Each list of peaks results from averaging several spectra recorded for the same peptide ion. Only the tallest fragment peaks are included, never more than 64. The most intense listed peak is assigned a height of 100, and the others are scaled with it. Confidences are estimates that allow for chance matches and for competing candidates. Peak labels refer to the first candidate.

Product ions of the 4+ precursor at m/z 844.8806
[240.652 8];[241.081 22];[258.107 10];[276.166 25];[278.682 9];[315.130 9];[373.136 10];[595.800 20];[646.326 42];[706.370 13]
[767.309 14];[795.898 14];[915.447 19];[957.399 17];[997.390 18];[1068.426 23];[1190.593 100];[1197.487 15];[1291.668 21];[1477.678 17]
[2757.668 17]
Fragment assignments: b(2)-H2O (241.081), internal QE (258.107), y(2) (276.166), internal DQA (315.130), b(4) (373.136), y(11)++ (595.800), y(12)++ (646.326), y(6) (706.370), y(15)++ (795.898), y(17)-H2O++ (915.447), b(9)-H2O (997.390), b(10)-H2O (1068.426), y(11) (1190.593), b(11)-NH3 (1197.487)
Peptide call: EEGGENRDQAQEDAQEIADTPSGDKTSLETR (prob. 60%)

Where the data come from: The sample material stems from Mus musculus. Tandem mass spectra were obtained by HCD.